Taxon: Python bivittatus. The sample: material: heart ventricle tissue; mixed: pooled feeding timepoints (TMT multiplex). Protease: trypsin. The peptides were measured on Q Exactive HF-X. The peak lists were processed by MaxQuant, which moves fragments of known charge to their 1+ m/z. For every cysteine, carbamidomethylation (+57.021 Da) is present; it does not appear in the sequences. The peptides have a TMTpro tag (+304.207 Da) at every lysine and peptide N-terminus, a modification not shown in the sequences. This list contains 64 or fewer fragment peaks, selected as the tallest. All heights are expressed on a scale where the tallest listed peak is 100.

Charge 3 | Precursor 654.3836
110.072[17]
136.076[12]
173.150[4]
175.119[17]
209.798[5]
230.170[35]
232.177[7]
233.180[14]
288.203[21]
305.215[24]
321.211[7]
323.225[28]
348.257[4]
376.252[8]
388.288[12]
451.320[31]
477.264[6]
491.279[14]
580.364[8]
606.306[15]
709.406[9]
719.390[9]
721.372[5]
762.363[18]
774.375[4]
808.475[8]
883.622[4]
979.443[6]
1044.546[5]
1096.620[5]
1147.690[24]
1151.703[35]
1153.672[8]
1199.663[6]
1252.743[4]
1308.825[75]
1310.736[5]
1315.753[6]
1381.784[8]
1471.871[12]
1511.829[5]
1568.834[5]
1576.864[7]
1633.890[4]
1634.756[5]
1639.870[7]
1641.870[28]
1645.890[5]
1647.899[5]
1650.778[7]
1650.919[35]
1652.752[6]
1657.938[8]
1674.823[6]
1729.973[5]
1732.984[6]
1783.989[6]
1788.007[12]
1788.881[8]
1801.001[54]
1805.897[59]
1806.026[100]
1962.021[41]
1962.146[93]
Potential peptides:
#1 ADTEKVEEK, probable
Precursor mass error: -0.5 ppm
Share of listed intensity explained: 12%
Backbone bonds with an ion: 7 of 8
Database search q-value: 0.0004
Protein: Chromodomain-helicase-DNA-binding protein 4 (CHD4, A0A9F5J234)
Observed mass: 1960.129 Da
Residues whose order the peaks leave open: T3-E4
Annotated peaks: 451.320 y_1 | 580.364 y_2 | 709.406 y_3 | 808.475 y_4 | 376.252 b_1 | 491.279 b_2 | 721.372 b_4 | 1153.672 b_5 | 1252.743 b_6 | 1381.784 b_7 | 348.257 a_1 | 305.215 tag ion